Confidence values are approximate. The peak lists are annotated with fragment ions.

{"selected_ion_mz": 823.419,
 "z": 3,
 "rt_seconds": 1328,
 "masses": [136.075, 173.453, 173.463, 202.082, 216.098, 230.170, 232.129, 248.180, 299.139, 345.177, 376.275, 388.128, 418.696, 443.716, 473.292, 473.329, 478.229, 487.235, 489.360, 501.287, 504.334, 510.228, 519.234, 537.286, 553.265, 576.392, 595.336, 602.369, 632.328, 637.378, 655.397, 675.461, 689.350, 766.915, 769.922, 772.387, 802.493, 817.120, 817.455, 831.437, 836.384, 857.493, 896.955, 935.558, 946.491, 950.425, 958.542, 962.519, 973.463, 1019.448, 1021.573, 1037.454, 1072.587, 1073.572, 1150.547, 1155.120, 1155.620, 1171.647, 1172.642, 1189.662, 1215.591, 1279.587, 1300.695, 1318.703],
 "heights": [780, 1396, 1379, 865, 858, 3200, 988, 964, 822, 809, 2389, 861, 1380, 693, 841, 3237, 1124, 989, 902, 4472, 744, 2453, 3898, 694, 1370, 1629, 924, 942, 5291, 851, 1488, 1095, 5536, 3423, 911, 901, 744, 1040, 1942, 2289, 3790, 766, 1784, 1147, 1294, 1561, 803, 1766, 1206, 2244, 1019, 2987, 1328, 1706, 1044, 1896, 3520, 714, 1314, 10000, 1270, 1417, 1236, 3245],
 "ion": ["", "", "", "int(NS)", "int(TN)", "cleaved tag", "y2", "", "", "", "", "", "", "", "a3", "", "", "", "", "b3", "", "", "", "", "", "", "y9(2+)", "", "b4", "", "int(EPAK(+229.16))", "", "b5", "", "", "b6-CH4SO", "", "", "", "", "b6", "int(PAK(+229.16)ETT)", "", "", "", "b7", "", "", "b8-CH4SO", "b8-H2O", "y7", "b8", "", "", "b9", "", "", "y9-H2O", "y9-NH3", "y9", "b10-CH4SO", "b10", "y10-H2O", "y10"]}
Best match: (+229.16)-DGVMGM(+15.99)NSIEPAK(+229.16)ETTTNV
How sure: 99%
Modified residues: a TMT 6/10/11-plex tag on the N-terminus, oxidation on M6 and a TMT 6/10/11-plex tag on K13
Formula: C97[13C]8H176N24[15N]2O37S2
Intensity explained: 51%
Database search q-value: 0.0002
Source protein: Solute carrier family 2, facilitated glucose transporter member 14 (SLC2A14, Q8TDB8)
Taxon: Homo sapiens

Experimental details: Source organism: Homo sapiens. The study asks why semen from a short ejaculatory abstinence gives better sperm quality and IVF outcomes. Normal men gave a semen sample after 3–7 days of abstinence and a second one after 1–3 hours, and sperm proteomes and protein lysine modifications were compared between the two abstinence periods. Recorded for this sample: material: sperm from semen; clinical group: normal. The proteins were cleaved with trypsin. Data were collected with HCD fragmentation on Orbitrap Fusion.